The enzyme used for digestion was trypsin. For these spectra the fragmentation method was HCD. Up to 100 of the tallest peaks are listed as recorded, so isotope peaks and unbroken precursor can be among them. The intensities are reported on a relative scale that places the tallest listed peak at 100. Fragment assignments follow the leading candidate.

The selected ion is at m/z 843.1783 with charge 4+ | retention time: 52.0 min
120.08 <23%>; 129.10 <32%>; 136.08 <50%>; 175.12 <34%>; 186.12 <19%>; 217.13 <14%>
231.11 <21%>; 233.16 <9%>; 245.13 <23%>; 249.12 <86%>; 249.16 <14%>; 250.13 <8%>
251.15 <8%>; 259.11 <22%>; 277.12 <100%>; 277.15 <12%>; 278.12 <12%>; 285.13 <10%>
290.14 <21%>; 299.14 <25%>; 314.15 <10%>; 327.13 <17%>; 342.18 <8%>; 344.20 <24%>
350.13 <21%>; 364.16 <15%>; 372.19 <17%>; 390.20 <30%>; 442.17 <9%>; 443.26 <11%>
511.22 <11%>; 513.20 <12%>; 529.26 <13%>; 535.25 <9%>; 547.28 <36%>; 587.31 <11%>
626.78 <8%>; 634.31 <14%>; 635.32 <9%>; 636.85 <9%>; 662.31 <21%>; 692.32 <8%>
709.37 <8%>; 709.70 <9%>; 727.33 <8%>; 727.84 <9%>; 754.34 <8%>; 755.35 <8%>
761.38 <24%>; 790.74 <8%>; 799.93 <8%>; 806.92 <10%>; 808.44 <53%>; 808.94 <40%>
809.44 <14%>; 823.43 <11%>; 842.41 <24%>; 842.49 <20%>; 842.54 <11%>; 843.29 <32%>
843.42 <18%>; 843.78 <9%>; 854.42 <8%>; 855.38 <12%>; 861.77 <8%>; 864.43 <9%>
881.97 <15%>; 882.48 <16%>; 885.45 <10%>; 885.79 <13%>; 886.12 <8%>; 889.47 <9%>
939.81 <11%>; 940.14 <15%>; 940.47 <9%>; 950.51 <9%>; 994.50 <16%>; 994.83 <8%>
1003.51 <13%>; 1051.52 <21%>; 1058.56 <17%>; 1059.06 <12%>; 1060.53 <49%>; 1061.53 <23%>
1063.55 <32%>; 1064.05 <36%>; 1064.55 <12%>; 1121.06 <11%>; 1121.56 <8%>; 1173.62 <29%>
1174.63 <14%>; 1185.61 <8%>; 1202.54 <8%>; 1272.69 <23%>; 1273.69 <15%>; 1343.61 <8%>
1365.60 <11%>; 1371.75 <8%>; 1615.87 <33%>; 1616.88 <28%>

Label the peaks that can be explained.
277.12 b2; 249.12 a2; 808.44 y14^2; 136.08 immonium Y; 1060.53 y9; 808.94 y14^2 13C; 1064.05 y18^2 13C; 547.28 y4; 175.12 y1; 1615.87 y14; 1063.55 y18^2; 390.20 b3; 1173.62 y10; 1616.88 y14 13C; 299.14 internal-YY-CO; 344.20 internal-PFV; 761.38 y6; 120.08 immonium F; 245.13 internal-FP; 1061.53 y9 13C; 1272.69 y11; 259.11 b2-H2O; 290.14 y2; 350.13 internal-YAD; 662.31 y5; 372.19 b3-H2O; 327.13 internal-YY; 882.48 y15^2 13C; 881.97 y15^2; 364.16 internal-PEH; 1273.69 y11 13C; 940.14 y24^3 13C; 249.16 internal-IY-CO; 809.44 y14^2 13C2; 1174.63 y10 13C; 217.13 internal-FP-CO; 1003.51 y8; 885.79 y23^3 13C; 1064.55 y18^2 13C2; 277.15 internal-IY; 513.20 internal-YYAD; 278.12 b2 13C; 939.81 y24^3; 823.43 y21^3; 511.22 internal-PEHF; 587.31 y10^2; 443.26 internal-PFVV; 1121.06 y19^2; 285.13 internal-HF; 885.45 y23^3; 535.25 b4-H2O; 950.51 y16^2; 636.85 y11^2; 709.70 y18^3 13C; 940.47 y24^3 13C2; 889.47 y7; 250.13 a2 13C; 755.35 internal-PEHFPF; 1371.75 y12; 886.12 y23^3 13C2; 799.93 y14-NH3^2; 1121.56 y19^2 13C; 709.37 y18^3; 861.77 y22^3

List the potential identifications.
EFIYYADVKDPEHFPFVVLGNKVDKEDR (99%)

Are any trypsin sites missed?
3, namely after K9, K22 and K25.

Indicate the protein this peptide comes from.
Ras-related protein Rab-9B (RAB9B, Q9NP90), residues 104 to 131.

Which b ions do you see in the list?
b2 and b3.